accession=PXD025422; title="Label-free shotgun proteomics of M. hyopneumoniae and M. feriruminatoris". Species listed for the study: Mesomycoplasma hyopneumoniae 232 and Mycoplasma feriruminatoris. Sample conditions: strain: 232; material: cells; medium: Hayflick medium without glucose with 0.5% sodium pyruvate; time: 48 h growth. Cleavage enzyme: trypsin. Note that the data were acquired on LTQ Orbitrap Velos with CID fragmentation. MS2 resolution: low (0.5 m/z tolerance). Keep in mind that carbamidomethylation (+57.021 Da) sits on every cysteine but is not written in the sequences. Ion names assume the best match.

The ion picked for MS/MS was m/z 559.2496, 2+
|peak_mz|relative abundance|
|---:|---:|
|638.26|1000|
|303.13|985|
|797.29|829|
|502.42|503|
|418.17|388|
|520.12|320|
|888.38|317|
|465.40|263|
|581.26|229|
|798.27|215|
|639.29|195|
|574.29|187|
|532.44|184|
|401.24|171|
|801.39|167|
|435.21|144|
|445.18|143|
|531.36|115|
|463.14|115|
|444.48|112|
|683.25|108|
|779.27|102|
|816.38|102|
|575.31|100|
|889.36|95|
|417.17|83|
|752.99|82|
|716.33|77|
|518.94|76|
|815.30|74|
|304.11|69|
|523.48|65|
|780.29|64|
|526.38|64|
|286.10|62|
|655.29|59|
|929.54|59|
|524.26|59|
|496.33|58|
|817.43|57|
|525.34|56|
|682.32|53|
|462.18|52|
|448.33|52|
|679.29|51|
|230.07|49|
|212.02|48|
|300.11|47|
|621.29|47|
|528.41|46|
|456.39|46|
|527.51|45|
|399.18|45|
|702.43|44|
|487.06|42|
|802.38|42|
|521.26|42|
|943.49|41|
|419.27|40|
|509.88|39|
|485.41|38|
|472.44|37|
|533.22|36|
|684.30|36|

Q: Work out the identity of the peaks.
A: b2-H2O (212.02), b2 (230.07), y2-NH3 (286.10), b3-NH3 (300.11), y2 (303.13), y6^2+ or y3-NH3 (401.24), y3 (418.17), y3 isotope (419.27), y7^2+ (445.18), b4-H2O (462.18), b4-NH3 (463.14), y4 (581.26), y5-NH3 (621.29), y5 (638.26), y5 isotope (639.29), b6-H2O (682.32), b6-NH3 (683.25), b6-NH3 isotope (684.30), b7-H2O (797.29), y6 (801.39), y6 isotope (802.38), b7 (815.30), y7 (888.38), y7 isotope (889.36), b8 (943.49)

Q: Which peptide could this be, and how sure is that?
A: QTSYGYDQR
Confidence: 99%
Next best: nothing close